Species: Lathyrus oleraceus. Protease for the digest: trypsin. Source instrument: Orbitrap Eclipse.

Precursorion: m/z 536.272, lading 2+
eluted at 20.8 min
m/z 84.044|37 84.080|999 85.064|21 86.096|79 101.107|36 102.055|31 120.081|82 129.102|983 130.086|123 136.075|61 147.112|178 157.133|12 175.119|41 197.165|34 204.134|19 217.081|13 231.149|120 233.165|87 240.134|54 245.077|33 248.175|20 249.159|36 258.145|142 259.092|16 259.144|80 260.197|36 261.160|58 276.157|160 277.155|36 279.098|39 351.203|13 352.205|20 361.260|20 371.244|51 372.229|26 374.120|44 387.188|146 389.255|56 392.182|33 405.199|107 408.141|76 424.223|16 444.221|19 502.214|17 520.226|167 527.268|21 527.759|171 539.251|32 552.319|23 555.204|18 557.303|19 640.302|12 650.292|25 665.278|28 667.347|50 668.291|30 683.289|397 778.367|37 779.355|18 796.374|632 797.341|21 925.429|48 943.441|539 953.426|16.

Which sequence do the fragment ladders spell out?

The neutral mass is 1070.529 Da for the 2+ precursor at m/z 536.272.

Reading from the C-terminal end, the y series starts at water plus a proton (19.018):
y1 147.112: +128.094 = K
y2 276.157: +129.045 = E
y3 405.199: +129.042 = E
y4 520.226: +115.027 = D
y5 683.289: +163.063 = Y
y7 943.441: +260.152 = a gap (could be F + L/I, in either order)
From the final y ion to the full peptide (MH+): 128.10 = K

From the N-terminus, the b series, with one proton (1.007) as its origin:
b(n) 389.255: +388.248 = an unread stretch
b(n) 552.319: +163.064 = Y
b(n) 667.347: +115.028 = D
b(n) 925.429: +258.082 = maybe E + E
From the last b ion to the whole peptide (MH+, less water): 128.10 = K

So far the sequence reads K[260.152]YDEEK, with masses in place of the unread parts.

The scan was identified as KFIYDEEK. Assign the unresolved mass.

- FI: calculated 260.152, observed 260.152
Calculated mass 1070.528 Da; observed 1070.529 Da.

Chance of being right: 99%
Matched peaks:
m/z 84.04: immonium E-H2O
m/z 84.08: immonium K-NH3
m/z 86.10: immonium L/I
m/z 101.11: a1
m/z 102.06: immonium E
m/z 120.08: immonium F
m/z 129.10: y1-H2O
m/z 130.09: y1-NH3
m/z 136.08: immonium Y
m/z 147.11: y1
m/z 217.08: int DE-CO
m/z 233.17: int FI-CO
m/z 245.08: int DE
m/z 248.18: a2
m/z 249.16: int IY-CO
m/z 258.15: y2-H2O
m/z 259.09: int EE
m/z 259.14: b2-NH3
m/z 261.16: int FI
m/z 276.16: y2
m/z 277.16: int IY
m/z 279.10: int YD
m/z 361.26: a3
m/z 371.24: b3-H2O
m/z 372.23: b3-NH3
m/z 374.12: int DEE
m/z 387.19: y3-H2O
m/z 389.26: b3
m/z 392.18: int IYD
m/z 405.20: y3
m/z 408.14: int YDE
m/z 424.22: int FIY
m/z 502.21: y4-H2O
m/z 520.23: y4
m/z 527.27: prec-H2O++
m/z 527.76: prec-NH3++
m/z 539.25: int FIYD
m/z 552.32: b4
m/z 665.28: y5-H2O
m/z 667.35: b5
m/z 683.29: y5
m/z 779.36: b6-NH3
m/z 925.43: b7
m/z 943.44: y7